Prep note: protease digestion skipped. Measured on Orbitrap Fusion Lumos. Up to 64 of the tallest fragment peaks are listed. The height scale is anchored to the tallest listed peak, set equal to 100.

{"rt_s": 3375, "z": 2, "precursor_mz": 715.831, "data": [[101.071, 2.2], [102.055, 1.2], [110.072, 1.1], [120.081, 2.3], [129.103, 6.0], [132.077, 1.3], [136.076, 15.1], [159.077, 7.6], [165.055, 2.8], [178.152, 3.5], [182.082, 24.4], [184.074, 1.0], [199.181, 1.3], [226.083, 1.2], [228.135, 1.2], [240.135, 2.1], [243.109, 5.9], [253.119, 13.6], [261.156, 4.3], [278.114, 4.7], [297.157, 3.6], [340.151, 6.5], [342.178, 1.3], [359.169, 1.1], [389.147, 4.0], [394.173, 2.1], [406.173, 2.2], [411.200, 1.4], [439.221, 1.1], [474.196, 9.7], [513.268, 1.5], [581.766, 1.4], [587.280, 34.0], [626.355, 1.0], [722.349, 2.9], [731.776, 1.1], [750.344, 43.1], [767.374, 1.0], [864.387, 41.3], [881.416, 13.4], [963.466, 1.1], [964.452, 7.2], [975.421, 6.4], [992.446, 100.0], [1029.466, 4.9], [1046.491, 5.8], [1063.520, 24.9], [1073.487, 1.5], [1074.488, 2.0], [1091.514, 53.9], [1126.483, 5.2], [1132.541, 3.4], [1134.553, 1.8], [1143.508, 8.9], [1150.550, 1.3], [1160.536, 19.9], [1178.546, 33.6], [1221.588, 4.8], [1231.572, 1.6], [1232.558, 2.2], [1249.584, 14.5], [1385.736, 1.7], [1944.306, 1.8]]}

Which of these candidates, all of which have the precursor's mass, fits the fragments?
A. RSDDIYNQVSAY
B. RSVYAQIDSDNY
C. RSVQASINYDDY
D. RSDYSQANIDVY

A (RSDDIYNQVSAY). The counts of b and y ions that match are 13 for A, 2 for B, 3 for C and 3 for D.

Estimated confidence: very high
Annotated peaks: b8+ 992.446; b9+ 1091.514; b6+ 750.344; b7+ 864.387; b5+ 587.280; b10+ 1178.546; a9+ 1063.520; y1+ 182.082; b10-H2O+ 1160.536; immonium Y 136.076; b11+ 1249.584; y2+ 253.119; b4+ 474.196; int SA 159.077; a8+ 964.452; y3+ 340.151; b8-NH3+ 975.421; int NQ 243.109; a11+ 1221.588; int YN 278.114; a6+ 722.349; immonium Q 101.071; int YNQ 406.173; b11-NH3+ 1232.558; b9-NH3+ 1074.488; b11-H2O+ 1231.572; a10+ 1150.550; int NQV 342.178; int QV 228.135; y4+ 439.221; b3+ 359.169